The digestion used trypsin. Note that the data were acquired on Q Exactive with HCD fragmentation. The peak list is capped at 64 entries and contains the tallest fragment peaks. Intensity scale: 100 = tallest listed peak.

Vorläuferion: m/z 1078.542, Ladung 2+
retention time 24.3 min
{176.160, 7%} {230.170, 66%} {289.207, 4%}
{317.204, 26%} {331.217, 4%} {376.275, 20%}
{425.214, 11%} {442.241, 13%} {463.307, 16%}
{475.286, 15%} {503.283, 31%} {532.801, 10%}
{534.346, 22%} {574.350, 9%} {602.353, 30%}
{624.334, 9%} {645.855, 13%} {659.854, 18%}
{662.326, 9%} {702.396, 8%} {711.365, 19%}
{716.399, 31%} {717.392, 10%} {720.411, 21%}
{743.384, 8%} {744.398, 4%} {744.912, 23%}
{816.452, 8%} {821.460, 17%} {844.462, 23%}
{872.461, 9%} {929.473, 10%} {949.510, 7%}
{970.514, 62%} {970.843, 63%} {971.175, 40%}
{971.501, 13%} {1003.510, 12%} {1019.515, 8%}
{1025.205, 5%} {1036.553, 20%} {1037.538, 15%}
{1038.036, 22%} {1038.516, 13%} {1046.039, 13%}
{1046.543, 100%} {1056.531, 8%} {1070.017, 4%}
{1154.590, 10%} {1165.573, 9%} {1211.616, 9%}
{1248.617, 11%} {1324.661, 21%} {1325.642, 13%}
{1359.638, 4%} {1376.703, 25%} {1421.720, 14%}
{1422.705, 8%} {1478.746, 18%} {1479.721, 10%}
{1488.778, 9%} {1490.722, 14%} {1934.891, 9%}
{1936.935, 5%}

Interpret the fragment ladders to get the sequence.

The uncharged mass of the precursor at m/z 1078.542 (2+) is 2155.069 Da.

y ions in order from the C-terminus, measured from water plus a proton (19.018):
y1 376.275: +357.257 = K(+229.16)
y2 463.307: +87.032 = S
y3 534.346: +71.039 = A
y 720.411: +186.065 = tentatively W, or A + D, or E + G, order unknown
y 821.460: +101.049 = T
y 949.510: +128.050 = Q
y 1036.553: +87.043 = S
How far from the last y ion to MH+? 1119.52 = residues not identified by this step

b series, read from the N-terminus, beginning at a proton (1.007):
b1 317.204: +316.197 = S with the terminal +229.16
b2 503.283: +186.079 = W
b3 602.353: +99.070 = V
b4 716.399: +114.046 = N
b5 844.462: +128.063 = Q

From b 844.462, y 1036.553 and the neutral mass: 276.07 = tentatively E + M(+15.99), order unknown

These steps get as far as (tmt)-SWVNQ[gap 276.07]SQT[gap 186.065]ASK(tmt), leaving the gaps open.

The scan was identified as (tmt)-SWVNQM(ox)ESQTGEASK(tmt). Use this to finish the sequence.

The gap of 276.07 is M(ox)E, calculated 276.078.
The gap of 186.065 is GE, calculated 186.064.
Calculated mass 2155.062 Da; observed 2155.069 Da.

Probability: 99%
Assignments:
230.17: cleaved tag
289.21: a1
317.20: b1
376.28: y1
463.31: y2
475.29: a2
503.28: b2
534.35: y3
574.35: a3
602.35: b3
702.40: y5-18
716.40: b4
720.41: y5
821.46: y6
844.46: b5
949.51: y7
1019.52: y8-17
1036.55: y8
1046.54: precursor-64^2
1056.53: b7-64
1070.02: precursor-17^2